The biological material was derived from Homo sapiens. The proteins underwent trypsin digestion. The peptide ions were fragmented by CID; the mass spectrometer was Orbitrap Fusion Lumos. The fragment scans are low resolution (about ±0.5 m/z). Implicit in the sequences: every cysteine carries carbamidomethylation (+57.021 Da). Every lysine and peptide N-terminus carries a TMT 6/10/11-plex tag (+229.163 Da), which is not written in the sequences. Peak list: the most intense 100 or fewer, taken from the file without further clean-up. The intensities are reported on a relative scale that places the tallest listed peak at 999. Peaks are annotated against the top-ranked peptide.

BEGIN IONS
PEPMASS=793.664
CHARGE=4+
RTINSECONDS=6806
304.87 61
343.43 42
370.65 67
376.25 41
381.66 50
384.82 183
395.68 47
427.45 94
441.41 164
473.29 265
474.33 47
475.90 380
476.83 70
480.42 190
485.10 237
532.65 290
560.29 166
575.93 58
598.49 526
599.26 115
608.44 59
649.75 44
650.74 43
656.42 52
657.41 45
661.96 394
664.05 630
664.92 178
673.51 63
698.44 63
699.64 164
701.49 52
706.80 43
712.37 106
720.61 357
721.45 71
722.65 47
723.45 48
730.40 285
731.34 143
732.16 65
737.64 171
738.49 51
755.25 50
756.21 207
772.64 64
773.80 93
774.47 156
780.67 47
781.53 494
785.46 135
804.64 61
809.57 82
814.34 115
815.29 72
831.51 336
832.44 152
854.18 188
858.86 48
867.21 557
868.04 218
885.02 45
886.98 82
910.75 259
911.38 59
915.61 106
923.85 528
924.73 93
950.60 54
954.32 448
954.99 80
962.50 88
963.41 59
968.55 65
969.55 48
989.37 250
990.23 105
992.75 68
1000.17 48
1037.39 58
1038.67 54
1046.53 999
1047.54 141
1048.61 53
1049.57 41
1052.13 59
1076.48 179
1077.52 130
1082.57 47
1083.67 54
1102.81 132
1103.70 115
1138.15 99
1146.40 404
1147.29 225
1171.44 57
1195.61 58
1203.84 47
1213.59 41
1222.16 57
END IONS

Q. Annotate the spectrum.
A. y6 at 730.40, y8 at 962.50, y9 at 1076.48, y13^2 at 867.21, y14^2 at 923.85, y15^2 at 989.37, y17^2 at 1102.81, y18^2 at 1146.40, b1 at 343.43, b2 at 480.42, b3 at 608.44, b4^2 at 384.82, b5^2 at 441.41, b6 at 968.55, b6^2 at 485.10, b8 at 1195.61, b8^2 at 598.49, b9^2 at 664.05, b10^2 at 720.61, b11^2 at 756.21, b13^3 at 661.96, b14^3 at 699.64, b15^3 at 737.64, b16^3 at 781.53, y6-H2O at 712.37, y7-NH3 at 814.34, b6-H2O at 950.60, y7 or y12^2 at 831.51, y6+i at 731.34, y7-NH3+i at 815.29, y8+i at 963.41, b6+i at 969.55, y9+i at 1077.52

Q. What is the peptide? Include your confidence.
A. IHQCISINMLADKLNMTPEEAER [confident]

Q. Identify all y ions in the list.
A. y6, y8, y9, y13, y14, y15, y17 and y18.